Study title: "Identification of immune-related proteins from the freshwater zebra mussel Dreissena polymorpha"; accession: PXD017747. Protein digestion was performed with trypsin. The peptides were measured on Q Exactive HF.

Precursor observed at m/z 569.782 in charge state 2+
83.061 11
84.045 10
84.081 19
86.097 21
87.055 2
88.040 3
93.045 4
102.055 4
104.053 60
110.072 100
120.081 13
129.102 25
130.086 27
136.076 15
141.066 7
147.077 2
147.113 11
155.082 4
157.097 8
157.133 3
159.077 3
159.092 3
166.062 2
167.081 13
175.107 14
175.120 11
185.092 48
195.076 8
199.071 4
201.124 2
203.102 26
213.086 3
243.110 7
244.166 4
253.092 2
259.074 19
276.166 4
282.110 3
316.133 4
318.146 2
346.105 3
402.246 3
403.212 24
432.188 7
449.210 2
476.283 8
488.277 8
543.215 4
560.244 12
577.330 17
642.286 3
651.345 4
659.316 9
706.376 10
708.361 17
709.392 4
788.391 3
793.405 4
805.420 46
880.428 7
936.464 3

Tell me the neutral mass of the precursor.
1137.549 Da, where the mass equals 2 times (m/z − 1.00728).

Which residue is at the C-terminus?
It is lysine (K).

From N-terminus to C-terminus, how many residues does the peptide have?
A total of 10 residues.

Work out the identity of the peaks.
y_1 at 147.113, y_4 at 488.277, y_5 at 651.345, y_6 at 708.361, y_7 at 805.420, y_7^2 at 403.212, y_8 at 936.464, b_2 at 203.102, y_1-H2O at 129.102, y_1-NH3 at 130.086, y_7-NH3 at 788.391, b_2-H2O at 185.092, b_3-H2O at 316.133, a_2 at 175.107, internal PG at 155.082, internal NQ at 243.110, internal PGY at 318.146, internal PGYN at 432.188, internal PGYNQ at 560.244, internal PGYNQV at 659.316, Imm-Q-NH3 at 84.045, Imm-K-NH3 at 84.081, Imm-N at 87.055, Imm-M at 104.053, Imm-Y at 136.076

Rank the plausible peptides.
TTMPGYNQVK
Certainty: 0.99

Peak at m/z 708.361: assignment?
The ion y_6 accounts for m/z 708.361: the last 6 residues (GYNQVK), charge 1+.

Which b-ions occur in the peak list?
b2.